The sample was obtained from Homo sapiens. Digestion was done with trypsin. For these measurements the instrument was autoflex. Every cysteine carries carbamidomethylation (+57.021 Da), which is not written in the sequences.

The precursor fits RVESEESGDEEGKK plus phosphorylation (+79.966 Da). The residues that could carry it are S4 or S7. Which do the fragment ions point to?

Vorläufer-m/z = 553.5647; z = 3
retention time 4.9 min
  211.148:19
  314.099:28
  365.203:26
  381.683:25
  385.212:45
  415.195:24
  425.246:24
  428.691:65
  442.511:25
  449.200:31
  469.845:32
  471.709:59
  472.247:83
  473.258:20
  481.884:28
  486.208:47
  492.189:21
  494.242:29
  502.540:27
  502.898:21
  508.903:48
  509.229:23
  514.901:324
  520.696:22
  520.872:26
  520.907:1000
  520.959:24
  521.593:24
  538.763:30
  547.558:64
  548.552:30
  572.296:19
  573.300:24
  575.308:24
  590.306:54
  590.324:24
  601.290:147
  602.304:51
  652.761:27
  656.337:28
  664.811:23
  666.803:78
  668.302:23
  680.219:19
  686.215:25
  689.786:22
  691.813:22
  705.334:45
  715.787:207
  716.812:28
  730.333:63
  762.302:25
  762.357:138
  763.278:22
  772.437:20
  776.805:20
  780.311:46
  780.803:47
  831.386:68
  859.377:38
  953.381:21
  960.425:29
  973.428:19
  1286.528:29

The assignment to S7 agrees with b4 at 472.247, b5 at 601.290 and b6 at 730.333, while the assignment to S4 does not. The site is S7, and the peptide is written RVESEES[Phospho]GDEEGKK.

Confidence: high
What each peak is: y7^2 381.68; b3 385.21; b8-H3PO4^2 428.69; b4 472.25; b9-H3PO4^2 486.21; y9-H2O^2 520.70; precursor-H3PO4^3 520.91; precursor-H2O^3 547.56; y5-H2O 572.30; y5 590.31; b5 601.29; y6 705.33; b6 730.33; y7 762.36; y8-H3PO4 831.39; y9-H3PO4 960.43